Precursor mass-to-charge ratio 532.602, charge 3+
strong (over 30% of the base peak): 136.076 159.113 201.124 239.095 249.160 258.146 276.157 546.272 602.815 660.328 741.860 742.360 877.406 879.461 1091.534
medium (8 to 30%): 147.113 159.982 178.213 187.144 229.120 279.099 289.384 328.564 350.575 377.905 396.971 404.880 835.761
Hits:
1) IYDITITNRDDEK (99%)
Calculated monoisotopic mass: 1594.7839 Da; Matched intensity: 67%; Protein match: Elongation factor Tu, putative (PBANKA_1361100, A0A509AYH5); Measured neutral mass: 1594.784 Da; Residues whose order the peaks leave open: T5-I6, T7-D11
Annotated peaks: 147.113 is y1; 276.157 is y2; 877.406 is y7; 1091.534 is y9; 546.272 is y9++; 602.815 is y10++; 660.328 is y11++; 741.860 is y12++; 258.146 is y2-H2O; 249.160 is a2; 201.124 is DI-CO internal; 229.120 is DI internal; 279.099 is YD internal; 136.076 is imm(Y); 742.360 is y12++ isotope

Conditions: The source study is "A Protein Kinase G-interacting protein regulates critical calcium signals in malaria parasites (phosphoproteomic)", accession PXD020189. The analysed material came from Plasmodium berghei ANKA. Experimental condition: strain: ANKA. Proteins were proteolysed with trypsin. Spectrometer: Orbitrap Fusion Lumos.